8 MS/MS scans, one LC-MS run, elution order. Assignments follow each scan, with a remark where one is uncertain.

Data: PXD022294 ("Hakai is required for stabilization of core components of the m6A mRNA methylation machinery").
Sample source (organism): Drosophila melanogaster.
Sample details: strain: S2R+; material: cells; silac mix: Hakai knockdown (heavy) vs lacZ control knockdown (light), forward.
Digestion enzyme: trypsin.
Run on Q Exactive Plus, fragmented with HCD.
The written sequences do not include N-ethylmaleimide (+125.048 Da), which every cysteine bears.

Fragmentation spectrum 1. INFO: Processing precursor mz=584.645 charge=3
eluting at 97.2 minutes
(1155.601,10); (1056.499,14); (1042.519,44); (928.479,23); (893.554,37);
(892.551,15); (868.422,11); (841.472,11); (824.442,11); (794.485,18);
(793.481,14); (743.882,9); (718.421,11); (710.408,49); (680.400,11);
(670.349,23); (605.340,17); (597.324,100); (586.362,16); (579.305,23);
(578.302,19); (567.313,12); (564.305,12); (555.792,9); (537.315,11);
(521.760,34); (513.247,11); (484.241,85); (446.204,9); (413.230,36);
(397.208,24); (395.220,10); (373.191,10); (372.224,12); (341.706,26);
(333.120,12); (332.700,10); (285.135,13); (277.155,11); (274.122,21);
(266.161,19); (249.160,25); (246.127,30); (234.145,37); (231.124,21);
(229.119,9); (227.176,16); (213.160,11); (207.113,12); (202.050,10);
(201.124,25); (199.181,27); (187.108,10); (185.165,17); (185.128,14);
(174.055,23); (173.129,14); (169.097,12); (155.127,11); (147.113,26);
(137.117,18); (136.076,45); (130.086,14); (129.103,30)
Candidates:
* KHFPSINW[+31.9898]LISYSK [90%]
Monoisotopic mass: 1750.9043 Da; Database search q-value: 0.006
Ion assignments: y4 at 484.241, Imm-Y at 136.076, b8 at 1042.519, y2 at 234.145, b3 at 413.230, b8^2 at 521.760, y1-18 at 129.103, int LI-28 at 199.181, y1 at 147.113, int SI at 201.124, y3 at 397.208, y11^2 at 670.349, y7 at 928.479, b5-18 at 579.305, b2 at 266.161, b9^2 at 578.302, int LI at 227.176, int SI-28 at 173.129, y1-17 at 130.086, int HF at 285.135, int NW[+31.9898] at 333.120, b7 at 824.442, b8-17^2 at 513.247, b3-18 at 395.220, b9 at 1155.601, int INW[+31.9898] at 446.204, y12^2 at 743.882

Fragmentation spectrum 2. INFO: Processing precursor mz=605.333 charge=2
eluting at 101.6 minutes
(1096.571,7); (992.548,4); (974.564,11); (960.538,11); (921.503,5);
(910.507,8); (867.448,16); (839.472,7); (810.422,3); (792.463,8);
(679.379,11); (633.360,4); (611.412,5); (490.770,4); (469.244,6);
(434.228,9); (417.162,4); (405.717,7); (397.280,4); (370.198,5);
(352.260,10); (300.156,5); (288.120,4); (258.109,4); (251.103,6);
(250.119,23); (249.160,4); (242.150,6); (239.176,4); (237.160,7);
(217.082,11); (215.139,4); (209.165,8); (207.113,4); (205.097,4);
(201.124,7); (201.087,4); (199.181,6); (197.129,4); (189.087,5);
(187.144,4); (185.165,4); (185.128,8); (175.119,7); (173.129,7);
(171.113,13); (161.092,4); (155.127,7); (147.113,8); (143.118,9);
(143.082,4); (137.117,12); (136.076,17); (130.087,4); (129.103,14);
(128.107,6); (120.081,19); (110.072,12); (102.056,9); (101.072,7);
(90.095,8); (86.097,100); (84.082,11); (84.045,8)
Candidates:
* LGEACTIVIR[+10.0083] [90%]
Monoisotopic mass: 1208.6463 Da; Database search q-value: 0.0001; Protein: T-complex protein 1 subunit beta (CCT2, Q9W392); Residues: 367-376; Protein's organism: Drosophila melanogaster
Ion assignments: Imm-L/I at 86.097, b2 at 171.113, Imm-E at 102.056, a2 at 143.118, y1 at 185.128, y7 at 910.507, Imm-E-18 at 84.045, y6 at 839.472, y9 at 1096.571, b3 at 300.156, y5 at 611.412, y3 at 397.280, int GEA at 258.109

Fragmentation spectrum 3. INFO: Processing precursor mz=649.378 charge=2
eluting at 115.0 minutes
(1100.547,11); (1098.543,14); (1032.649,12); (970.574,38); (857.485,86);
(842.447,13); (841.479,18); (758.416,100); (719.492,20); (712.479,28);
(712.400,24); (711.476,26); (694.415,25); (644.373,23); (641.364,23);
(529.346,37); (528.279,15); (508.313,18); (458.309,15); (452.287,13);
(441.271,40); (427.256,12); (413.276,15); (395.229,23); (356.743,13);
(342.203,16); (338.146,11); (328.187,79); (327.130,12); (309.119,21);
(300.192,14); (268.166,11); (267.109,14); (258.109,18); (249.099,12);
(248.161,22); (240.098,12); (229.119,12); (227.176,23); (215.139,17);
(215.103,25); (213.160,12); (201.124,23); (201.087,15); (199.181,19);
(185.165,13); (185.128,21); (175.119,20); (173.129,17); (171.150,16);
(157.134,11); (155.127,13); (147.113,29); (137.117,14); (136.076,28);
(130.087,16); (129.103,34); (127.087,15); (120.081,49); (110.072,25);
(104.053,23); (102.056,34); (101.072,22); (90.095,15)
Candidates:
* VDILVNN[+0.9840]AGILR [98%]
Monoisotopic mass: 1296.7402 Da; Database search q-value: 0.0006; Protein: Peroxisomal multifunctional enzyme type 2 (Mfe2, Q9VXJ0); Residues: 96-107; Protein's organism: Drosophila melanogaster
Ion assignments: y7 at 758.416, y8 at 857.485, b3 at 328.187, b4 at 441.271, y9 at 970.574, y5 at 529.346, b2 at 215.103, y6 at 644.373, y1 at 175.119, int DIL at 342.203, a4 at 413.276, y4 at 458.309, a3 at 300.192

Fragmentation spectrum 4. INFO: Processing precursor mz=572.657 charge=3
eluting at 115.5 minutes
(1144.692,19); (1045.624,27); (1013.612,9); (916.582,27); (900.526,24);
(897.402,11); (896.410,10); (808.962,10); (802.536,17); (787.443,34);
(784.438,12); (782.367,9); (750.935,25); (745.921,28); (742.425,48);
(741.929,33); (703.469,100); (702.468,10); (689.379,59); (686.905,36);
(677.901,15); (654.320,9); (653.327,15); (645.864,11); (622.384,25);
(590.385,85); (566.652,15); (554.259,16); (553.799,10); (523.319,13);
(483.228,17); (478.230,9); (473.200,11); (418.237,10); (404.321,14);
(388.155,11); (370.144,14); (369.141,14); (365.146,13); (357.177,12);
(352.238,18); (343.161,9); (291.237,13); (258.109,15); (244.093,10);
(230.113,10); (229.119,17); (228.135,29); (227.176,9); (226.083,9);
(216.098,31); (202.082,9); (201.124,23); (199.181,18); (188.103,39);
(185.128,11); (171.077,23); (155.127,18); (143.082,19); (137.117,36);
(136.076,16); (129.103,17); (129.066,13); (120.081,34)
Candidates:
* NTQEVVENVIGELK[+8.0142]K[+8.0142] [99%]
Monoisotopic mass: 1714.9436 Da; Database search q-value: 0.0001; Protein: AT21416p (Past1, Q8T8W3); Residues: 16-30; Protein's organism: Drosophila melanogaster
Ion assignments: y6 at 703.469, y5 at 590.385, y13-17^2 at 742.425, a2 at 188.103, y12^2 at 686.905, y1-18 at 137.117, y13-18^2 at 741.929, b2 at 216.098, y8 at 916.582, y9 at 1045.624, y11^2 at 622.384, y13^2 at 750.935, int EV-28 at 201.124, y10 at 1144.692, y6^2 at 352.238, y1 at 155.127, y7 at 802.536, int EV at 229.119, b5-18 at 554.259, int QE at 258.109, b6-18 at 653.327, y12-18^2 at 677.901, precursor-18^3 at 566.652, y3 at 404.321, y9^2 at 523.319, y2 at 291.237, int QEV at 357.177, b4 at 473.200, b8-17 at 897.402, int EN at 244.093, b8-18 at 896.410, int TQ at 230.113, int VEN at 343.161, b7-18 at 782.367, int EN-18 at 226.083

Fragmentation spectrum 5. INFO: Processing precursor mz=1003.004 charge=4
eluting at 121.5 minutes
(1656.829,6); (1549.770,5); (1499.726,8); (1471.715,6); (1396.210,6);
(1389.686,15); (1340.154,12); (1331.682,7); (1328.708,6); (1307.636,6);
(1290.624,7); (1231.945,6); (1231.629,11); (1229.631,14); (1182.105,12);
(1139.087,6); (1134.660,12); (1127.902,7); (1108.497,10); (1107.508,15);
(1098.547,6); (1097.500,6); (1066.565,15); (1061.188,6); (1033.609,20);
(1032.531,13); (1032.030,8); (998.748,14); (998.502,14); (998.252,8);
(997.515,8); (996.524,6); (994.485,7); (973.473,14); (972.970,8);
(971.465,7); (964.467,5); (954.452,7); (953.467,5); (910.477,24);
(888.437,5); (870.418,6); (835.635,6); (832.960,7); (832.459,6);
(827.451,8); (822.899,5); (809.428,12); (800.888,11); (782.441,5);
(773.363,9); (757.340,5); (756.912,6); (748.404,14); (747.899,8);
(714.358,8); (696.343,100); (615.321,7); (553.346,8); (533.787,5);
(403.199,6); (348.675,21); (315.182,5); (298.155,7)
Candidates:
* WKGENVSTSEVEAQVSNVAGYKDTVVYGVTIPHTEGR with an M+2 precursor [90%]
Monoisotopic mass: 4005.9708 Da; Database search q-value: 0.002; Protein: long-chain-fatty-acid--CoA ligase (Fatp1, E1JHE4); Residues: 615-651; Protein's organism: Drosophila melanogaster
Ion assignments: y6 at 696.343, y8 at 910.477, y6^2 at 348.675, y10 at 1066.565, b26^2 at 1389.686, precursor-17^4+i at 998.502, precursor-17^4+2i at 998.748, y11 at 1229.631, b18^2+i at 973.473, y19^2+i at 1032.531, y7 at 809.428, y22^2 at 1182.105, b25^2 at 1340.154, y23^2 at 1231.629, b14^2 at 773.363, y19^2 at 1032.030, b6 at 714.358, precursor-17^4 at 998.252, b28^2 at 1499.726, b18^2 at 972.970, b24^2 at 1290.624, y11^2 at 615.321, b9-18 at 971.465, b2-17 at 298.155, y18^2 at 996.524, y12 at 1328.708, y31^3 at 1098.547, y10^2 at 533.787, b2 at 315.182, b15^2 at 822.899

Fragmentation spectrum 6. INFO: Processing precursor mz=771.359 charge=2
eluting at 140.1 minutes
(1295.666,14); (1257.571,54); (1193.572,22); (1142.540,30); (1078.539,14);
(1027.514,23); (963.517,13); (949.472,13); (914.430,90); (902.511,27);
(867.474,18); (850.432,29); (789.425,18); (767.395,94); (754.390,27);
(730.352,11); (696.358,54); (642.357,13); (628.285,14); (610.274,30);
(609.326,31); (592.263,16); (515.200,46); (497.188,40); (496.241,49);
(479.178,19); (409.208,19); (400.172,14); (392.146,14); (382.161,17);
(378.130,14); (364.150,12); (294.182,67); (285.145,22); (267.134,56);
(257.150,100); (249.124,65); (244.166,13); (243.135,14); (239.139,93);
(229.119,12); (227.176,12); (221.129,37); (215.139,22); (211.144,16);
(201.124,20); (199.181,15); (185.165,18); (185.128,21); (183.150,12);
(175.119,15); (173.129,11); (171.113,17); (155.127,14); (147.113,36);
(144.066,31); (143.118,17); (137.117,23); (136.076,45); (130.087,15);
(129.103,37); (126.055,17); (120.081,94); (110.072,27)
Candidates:
* [+42.0106]-ELDDLM[+15.9949]ASLSDFK [40%]
Ion assignments: a2 at 257.150, Imm-F at 120.081, y7 at 767.395, y8 at 914.430, y2 at 294.182, b2-18 at 267.134, y11 at 1257.571, y6 at 696.358, y4 at 496.241, b4 at 515.200, b4-18 at 497.188, y1-18 at 129.103, y1 at 147.113, y5 at 609.326, a1 at 144.066, y10 at 1142.540, b5-18 at 610.274, y8-64 at 850.432, y9 at 1027.514, b2 at 285.145, y11-64 at 1193.572, int SL at 201.124, y3 at 409.208, b3-18 at 382.161, y1-17 at 130.087, b5 at 628.285, b3 at 400.172, y10-64 at 1078.539, y9-64 at 963.517, int LD at 229.119, int SL-28 at 173.129

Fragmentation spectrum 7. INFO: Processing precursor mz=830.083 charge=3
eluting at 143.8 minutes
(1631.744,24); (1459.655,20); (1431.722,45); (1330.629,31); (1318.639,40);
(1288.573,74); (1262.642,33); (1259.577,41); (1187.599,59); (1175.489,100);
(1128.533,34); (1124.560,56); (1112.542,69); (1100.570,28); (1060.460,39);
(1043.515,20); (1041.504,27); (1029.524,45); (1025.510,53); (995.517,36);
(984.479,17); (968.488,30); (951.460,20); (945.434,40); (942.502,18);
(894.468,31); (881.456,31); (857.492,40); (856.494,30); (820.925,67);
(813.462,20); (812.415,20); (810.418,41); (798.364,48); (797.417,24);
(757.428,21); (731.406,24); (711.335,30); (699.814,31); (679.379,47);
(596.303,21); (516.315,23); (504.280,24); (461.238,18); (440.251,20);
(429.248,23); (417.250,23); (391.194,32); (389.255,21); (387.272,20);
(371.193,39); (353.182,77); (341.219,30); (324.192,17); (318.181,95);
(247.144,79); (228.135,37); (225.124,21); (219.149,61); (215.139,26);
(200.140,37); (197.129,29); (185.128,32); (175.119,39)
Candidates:
* VFAVSGPVVTAEAM[+15.9949]SGSAMYELVR with an M+1 precursor [99%]
Monoisotopic mass: 2486.2185 Da; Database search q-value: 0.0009; Protein: V-type proton ATPase catalytic subunit A isoform 2 (Vha68-2, Q27331); Residues: 19-42; Protein's organism: Drosophila melanogaster
Ion assignments: b3 at 318.181, b2 at 247.144, y10 at 1112.542, a2 at 219.149, y9 at 1025.510, y5 at 679.379, y6 at 810.418, y11 at 1259.577, b9+i at 857.492, y1 at 175.119, y7 at 881.456, b9 at 856.494, y8 at 968.488, y15 at 1631.744, b5 at 504.280, b4 at 417.250, y4 at 516.315, a4 at 389.255, b8 at 757.428, y3 at 387.272, y13 at 1459.655, y8-17 at 951.460

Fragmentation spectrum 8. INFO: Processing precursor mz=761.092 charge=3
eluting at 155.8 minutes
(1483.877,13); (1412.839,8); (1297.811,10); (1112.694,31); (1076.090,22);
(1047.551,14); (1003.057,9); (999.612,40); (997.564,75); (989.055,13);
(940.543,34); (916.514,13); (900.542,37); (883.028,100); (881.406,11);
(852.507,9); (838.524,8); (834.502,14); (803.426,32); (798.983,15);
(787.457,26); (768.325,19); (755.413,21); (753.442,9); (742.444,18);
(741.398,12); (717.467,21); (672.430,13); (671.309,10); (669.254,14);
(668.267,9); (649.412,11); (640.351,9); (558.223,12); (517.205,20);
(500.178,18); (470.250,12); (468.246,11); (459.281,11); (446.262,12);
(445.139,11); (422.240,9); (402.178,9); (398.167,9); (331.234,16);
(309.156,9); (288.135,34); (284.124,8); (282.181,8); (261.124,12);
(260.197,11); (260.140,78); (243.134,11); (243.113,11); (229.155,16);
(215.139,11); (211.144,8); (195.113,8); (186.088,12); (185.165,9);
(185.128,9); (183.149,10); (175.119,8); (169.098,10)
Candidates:
* [+26.0157]-NFNDPAIADGKIVIDLIDAIK [75%]
Ion assignments: y17^2 at 883.028, a2 at 260.140, y19^2 at 997.564, y9 at 999.612, y8 at 900.542, b2 at 288.135, y18^2 at 940.543, y10 at 1112.694, y7 at 787.457, precursor-17^3 at 755.413, b4 at 517.205, y14^2 at 742.444, b4-17 at 500.178, y3 at 331.234, y15^2 at 798.983, y16^2 at 834.502, y14 at 1483.877, y6 at 672.430, y19-17^2 at 989.055, y4 at 446.262, y2 at 260.197, int PAIAD at 468.246, y12^2 at 649.412, y12 at 1297.811, int PA at 169.098, b6-17 at 668.267, b3 at 402.178, int NDPA at 398.167, int AI at 185.128, y13 at 1412.839, int PAI at 282.181, int DPA at 284.124